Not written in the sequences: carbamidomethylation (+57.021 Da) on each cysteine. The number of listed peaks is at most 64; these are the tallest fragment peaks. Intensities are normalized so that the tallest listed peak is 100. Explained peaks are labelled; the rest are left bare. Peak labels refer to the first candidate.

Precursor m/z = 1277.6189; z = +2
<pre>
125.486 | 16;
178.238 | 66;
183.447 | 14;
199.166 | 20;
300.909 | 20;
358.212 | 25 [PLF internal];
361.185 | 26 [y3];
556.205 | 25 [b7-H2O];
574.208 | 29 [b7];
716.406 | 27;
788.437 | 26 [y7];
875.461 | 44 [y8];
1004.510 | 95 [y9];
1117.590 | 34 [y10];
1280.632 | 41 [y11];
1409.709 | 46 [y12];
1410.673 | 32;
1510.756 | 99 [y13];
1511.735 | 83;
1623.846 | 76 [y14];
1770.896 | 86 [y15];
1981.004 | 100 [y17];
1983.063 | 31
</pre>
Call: DGGDAGTPLFLTEYIESGKIEEGR
Certainty: 0.90
Mods: none | Error: -0.1 ppm | Share of listed intensity explained: 71% | Cleavages seen: 11 of 23 | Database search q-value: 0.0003 | Protein's organism: Trichoplusia ni | Measured neutral mass: 2553.223 Da | Order not fixed by the main ion series: D1-T7, P8-L9, G18-E21, E22-R24

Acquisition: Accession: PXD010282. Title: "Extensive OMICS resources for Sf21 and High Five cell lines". Organisms in this study: Spodoptera frugiperda and Trichoplusia ni. Sample details: strain: High Five; material: cells; extract: tryptic peptides, high pH reversed-phase prefractionated; method: MaxQuant Andromeda peak list, HCD FTMS. The digestion used trypsin. Peaks come from MaxQuant's processed lists, in which most multiply charged fragments are given as 1+.